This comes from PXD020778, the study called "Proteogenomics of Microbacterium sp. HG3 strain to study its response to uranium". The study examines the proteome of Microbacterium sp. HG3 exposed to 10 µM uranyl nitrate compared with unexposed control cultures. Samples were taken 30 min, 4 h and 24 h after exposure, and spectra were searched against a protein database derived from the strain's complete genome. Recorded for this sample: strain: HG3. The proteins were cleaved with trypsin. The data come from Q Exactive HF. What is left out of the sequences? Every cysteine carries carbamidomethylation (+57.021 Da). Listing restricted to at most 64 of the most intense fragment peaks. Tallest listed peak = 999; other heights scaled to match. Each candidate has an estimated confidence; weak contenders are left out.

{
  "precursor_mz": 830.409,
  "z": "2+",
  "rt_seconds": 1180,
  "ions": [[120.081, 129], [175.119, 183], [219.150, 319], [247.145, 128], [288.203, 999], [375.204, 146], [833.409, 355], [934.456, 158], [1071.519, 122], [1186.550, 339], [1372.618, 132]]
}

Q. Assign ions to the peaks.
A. {"y1": 175.119, "y2": 288.203, "y8": 833.409, "y9": 934.456, "y10": 1071.519, "b2": 247.145, "b3": 375.204, "b11": 1186.550, "b13": 1372.618, "a2": 219.150, "immonium F": 120.081}

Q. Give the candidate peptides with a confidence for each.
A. FVQVDHTGSTNADLR, probability 99%

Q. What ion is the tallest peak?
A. The identity of the m/z 288.203 peak is y2: the last 2 residues (LR), charge 1+.

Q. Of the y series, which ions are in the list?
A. y1, y2, y8, y9 and y10.

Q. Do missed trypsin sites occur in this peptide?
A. There are none.

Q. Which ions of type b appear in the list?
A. b2, b3, b11 and b13.